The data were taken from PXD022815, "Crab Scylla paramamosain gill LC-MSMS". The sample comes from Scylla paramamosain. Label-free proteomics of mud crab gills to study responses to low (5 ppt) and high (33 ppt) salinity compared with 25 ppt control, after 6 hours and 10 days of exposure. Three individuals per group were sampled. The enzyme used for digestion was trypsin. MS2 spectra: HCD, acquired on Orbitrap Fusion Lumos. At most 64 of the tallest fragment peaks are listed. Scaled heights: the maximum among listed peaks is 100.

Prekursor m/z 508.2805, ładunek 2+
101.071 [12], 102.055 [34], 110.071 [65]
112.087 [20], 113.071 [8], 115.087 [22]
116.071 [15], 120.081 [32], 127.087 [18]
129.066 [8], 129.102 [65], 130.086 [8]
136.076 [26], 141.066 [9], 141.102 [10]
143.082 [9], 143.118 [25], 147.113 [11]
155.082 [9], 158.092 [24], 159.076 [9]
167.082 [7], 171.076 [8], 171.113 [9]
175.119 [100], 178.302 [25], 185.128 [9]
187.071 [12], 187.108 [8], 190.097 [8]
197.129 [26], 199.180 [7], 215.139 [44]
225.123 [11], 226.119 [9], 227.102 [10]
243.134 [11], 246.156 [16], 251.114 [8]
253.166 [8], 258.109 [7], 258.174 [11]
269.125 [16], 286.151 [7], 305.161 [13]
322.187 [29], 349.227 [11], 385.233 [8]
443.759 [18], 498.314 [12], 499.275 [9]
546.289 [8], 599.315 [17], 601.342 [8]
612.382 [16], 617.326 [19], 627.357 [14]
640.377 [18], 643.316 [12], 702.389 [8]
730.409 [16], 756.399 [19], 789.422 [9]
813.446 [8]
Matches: {"ERLAELER": 0.99}
PTMs: none; Elemental formula: C42H74N14O15; Precursor error: +0.6 ppm; Bonds covered: 6 of 7; Taxon: Scylla paramamosain; Precursor neutral mass: 1014.546 Da; Order not shown by the fragments: L6-E7
Annotated peaks:
- a1, 102.055
- immonium R-NH3, 112.087
- y1-NH3, 158.092
- y1, 175.119
- b2-NH3, 269.125
- b2, 286.151
- y7++, 443.759
- parent-H2O++, 499.275
- y4, 546.289
- b5, 599.315
- y5, 617.326
- y6, 730.409